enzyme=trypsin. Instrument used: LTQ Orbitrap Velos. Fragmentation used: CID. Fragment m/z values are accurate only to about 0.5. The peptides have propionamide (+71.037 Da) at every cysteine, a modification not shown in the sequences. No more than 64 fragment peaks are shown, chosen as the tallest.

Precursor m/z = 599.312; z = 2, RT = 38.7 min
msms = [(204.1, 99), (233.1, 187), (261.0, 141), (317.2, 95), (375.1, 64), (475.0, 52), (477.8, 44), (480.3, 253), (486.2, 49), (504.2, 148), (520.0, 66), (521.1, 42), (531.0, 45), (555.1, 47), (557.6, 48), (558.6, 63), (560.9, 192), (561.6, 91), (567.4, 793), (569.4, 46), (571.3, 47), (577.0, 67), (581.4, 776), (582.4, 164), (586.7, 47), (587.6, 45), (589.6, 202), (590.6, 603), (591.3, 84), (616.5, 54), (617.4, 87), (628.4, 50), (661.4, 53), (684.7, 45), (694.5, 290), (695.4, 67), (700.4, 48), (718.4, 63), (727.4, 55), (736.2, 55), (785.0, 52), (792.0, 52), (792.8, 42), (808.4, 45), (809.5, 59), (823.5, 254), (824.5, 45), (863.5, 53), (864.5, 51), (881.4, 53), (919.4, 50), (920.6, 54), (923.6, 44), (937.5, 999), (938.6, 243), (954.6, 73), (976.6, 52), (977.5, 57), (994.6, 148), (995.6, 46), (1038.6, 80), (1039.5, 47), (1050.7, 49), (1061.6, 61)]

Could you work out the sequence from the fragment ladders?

Precursor neutral mass is 1196.609 Da (m/z 599.312, charge state 2+).

y series (read from the C-terminus; start 19.018, water plus a proton):
y2 204.1: +185.1 = possibly A + N, or G + K/Q (order not shown)
y3 317.2: +113.1 = L/I
y4 480.3: +163.1 = Y
y5 581.4: +101.1 = T
y6 694.5: +113.1 = L/I
y7 823.5: +129.0 = E
y8 937.5: +114.0 = N
y9 1050.7: +113.2 = L/I
From the final y ion to the whole peptide (MH+): 146.9 = a mass that would fit F, or M(+15.99)

Here is the b series, read from the N-terminus and starting from a proton (1.007):
b2 261.0: +260.0 = possibly E + M, or F + L/I, or L/I + M(+15.99), or P + Y (order not shown)
b3 375.1: +114.1 = N
b4 504.2: +129.1 = E
b5 617.4: +113.2 = L/I
b6 718.4: +101.0 = T
b7 881.4: +163.0 = Y
b8 994.6: +113.2 = L/I
Beyond the last b ion, up to the whole peptide (MH+, less water): 185.0 = possibly A + N, or G + K/Q (order not shown)

Sequence with mass gaps: {146.9}LNELTYL{185.1}. Each L may be isoleucine.

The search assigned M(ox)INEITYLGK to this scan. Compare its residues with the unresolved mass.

Gap 146.9 -> M(ox) (147.035)
Gap 185.1 -> GK (185.116)
Total: 1196.611 Da calculated, 1196.609 Da from the precursor.

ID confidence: 0.99
Fragment assignments:
ion	m/z
y2+	204.1
y3+	317.2
y4+	480.3
y5+	581.4
y6+	694.5
y7+	823.5
y8+	937.5
y9+	1050.7
b2+	261.0
b3+	375.1
b4+	504.2
b5+	617.4
b6+	718.4
b7+	881.4
b8+	994.6
y8-H2O+	919.4
y8-NH3+	920.6
b4-H2O+	486.2
b6-H2O+	700.4
b7-H2O+	863.5
b8-H2O+	976.6
b8-NH3+	977.5
a2+	233.1
parent-H2O++	590.6
y5+ M+1	582.4
y6+ M+1	695.4
y7+ M+1	824.5
y8+ M+1	938.6
b8+ M+1	995.6